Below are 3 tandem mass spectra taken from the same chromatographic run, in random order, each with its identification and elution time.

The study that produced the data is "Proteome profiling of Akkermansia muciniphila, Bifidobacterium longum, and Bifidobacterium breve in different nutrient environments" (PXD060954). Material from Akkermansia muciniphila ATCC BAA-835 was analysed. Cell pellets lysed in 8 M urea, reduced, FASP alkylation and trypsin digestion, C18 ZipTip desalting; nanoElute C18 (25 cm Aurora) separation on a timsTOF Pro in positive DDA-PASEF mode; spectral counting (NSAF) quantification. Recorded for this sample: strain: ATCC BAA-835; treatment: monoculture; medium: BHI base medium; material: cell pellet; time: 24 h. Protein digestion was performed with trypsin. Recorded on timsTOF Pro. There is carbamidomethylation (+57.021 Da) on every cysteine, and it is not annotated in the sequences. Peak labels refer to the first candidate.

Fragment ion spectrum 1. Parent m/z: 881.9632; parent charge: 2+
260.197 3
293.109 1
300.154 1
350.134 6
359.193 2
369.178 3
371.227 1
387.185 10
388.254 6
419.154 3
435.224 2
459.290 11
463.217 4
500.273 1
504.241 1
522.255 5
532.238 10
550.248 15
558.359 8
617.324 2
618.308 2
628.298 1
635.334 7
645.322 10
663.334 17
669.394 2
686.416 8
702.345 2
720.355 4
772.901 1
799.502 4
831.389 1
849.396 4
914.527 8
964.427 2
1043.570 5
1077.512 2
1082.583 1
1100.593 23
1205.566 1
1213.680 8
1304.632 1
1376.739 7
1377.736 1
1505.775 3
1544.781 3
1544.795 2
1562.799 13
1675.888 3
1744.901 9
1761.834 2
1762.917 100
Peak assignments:
y2: 260.197
y3: 388.254
y4: 459.290
y5: 558.359
y6: 686.416
y7: 799.502
y8: 914.527
y9: 1043.570
y10: 1100.593
y11: 1213.680
y12: 1376.739
y13: 1505.775
y14: 1562.799
y15: 1675.888
b4: 387.185
b5: 550.248
b6: 663.334
b7: 720.355
b8: 849.396
b9: 964.427
b10: 1077.512
b11: 1205.566
b12: 1304.632
y3-NH3: 371.227
y6-NH3: 669.394
y10-H2O: 1082.583
y14-H2O: 1544.795
y14-H2O++: 772.901
b4-H2O: 369.178
b5-H2O: 532.238
b6-H2O: 645.322
b7-H2O: 702.345
b8-H2O: 831.389
a4: 359.193
a5: 522.255
a6: 635.334
precursor: 1762.917
internal-IGE: 300.154
internal-GEY: 350.134
internal-IGEY: 463.217
y12 isotope: 1377.736
Suggested sequence: SIGEYLGEDLQVAQLK
Probability correct: 99%
RT (min): 21.0

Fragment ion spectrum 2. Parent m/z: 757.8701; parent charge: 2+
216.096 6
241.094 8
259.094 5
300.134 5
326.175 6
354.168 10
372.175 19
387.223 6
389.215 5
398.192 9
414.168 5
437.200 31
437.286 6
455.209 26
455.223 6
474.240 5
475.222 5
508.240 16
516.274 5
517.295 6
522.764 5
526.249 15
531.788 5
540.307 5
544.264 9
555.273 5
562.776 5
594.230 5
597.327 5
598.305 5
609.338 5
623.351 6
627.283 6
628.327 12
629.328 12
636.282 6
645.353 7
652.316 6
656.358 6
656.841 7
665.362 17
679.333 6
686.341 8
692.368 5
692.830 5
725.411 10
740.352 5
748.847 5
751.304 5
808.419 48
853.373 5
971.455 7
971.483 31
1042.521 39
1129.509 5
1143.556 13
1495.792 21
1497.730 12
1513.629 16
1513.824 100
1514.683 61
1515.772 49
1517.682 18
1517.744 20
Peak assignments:
y4: 517.295
y5: 645.353
y6: 808.419
y7: 971.483
y8: 1042.521
y9: 1143.556
b2: 259.094
b3: 372.175
b5: 544.264
y5-NH3: 628.327
b3-H2O: 354.168
b4-H2O: 455.209
b5-H2O: 526.249
Suggested sequence: EELTAYYQELQK
Probability correct: 99%
RT (min): 16.7

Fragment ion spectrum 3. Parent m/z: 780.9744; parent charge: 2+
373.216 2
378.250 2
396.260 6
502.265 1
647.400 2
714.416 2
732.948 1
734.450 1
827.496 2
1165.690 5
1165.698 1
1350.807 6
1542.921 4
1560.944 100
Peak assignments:
y3: 373.216
y4: 502.265
y6: 714.416
y7: 827.496
y10: 1165.690
y11++: 647.400
y12: 1350.807
b4: 396.260
b7: 734.450
b4-H2O: 378.250
precursor: 1560.944
Suggested sequence: PIGKPQILVLEPTR
Probability correct: 99%
RT (min): 19.0